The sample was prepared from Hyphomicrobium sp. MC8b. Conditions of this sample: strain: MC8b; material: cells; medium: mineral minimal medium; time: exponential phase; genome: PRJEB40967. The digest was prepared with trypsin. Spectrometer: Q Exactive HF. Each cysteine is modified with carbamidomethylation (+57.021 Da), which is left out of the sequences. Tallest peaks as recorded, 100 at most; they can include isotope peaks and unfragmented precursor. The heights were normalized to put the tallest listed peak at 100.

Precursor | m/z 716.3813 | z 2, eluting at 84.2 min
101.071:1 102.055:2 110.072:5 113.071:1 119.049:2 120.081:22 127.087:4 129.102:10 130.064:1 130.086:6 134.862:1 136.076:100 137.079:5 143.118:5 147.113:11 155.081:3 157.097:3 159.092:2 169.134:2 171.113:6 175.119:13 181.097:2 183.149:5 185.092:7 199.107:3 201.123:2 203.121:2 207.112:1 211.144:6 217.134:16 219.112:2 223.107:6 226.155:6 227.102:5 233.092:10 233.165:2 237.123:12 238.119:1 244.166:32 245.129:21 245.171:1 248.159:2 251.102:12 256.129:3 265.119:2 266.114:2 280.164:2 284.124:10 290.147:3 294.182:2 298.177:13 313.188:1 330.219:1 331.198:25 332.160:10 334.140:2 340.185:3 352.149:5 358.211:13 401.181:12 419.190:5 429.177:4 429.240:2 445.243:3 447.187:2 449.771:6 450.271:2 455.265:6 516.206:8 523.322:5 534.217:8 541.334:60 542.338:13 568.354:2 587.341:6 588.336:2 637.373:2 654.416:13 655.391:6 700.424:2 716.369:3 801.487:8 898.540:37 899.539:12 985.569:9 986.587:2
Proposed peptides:
#1 [Gln->pyro-Glu]-QATYSPFLPISPK, probability 0.99
Modified residues: cyclisation to pyroglutamate on the N-terminus
Formula: C69H102N14O19
Error: +2.4 ppm
Explained intensity: 84%
From protein: Lysine--tRNA ligase (lysS, A0A1I7MXR0)
Residues the ladder does not order: Q1-T3, P9-I10
Identified fragments: 147.113 = y1 | 244.166 = y2 | 331.198 = y3 | 541.334 = y5 | 654.416 = y6 | 801.487 = y7 | 898.540 = y8 | 449.771 = y8^2 | 985.569 = y9 | 284.124 = b3 | 447.187 = b4 | 534.217 = b5 | 129.102 = y1-18 | 130.086 = y1-17 | 226.155 = y2-18 | 313.188 = y3-18 | 523.322 = y5-18 | 266.114 = b3-18 | 429.177 = b4-18 | 516.206 = b5-18 | 155.081 = a2 | 256.129 = a3 | 419.190 = a4 | 157.097 = internal SP-28 | 183.149 = internal LP-28 | 185.092 = internal SP | 201.123 = internal IS | 211.144 = internal LP | 217.134 = internal PF-28 | 223.107 = internal YS-28 | 233.092 = internal YS-18 | 237.123 = internal TY-28 | 245.129 = internal PF | 251.102 = internal YS | 265.119 = internal TY | 280.164 = internal PIS-18 | 298.177 = internal PIS | 332.160 = internal SPF | 334.140 = internal TYS-18 | 352.149 = internal TYS | 358.211 = internal PFL | 445.243 = internal SPFL | 455.265 = internal PFLP | 101.071 = Q immonium | 120.081 = F immonium | 136.076 = Y immonium | 137.079 = Y immonium+i | 245.171 = y2+i | 450.271 = y8^2+i | 542.338 = y5+i | 899.539 = y8+i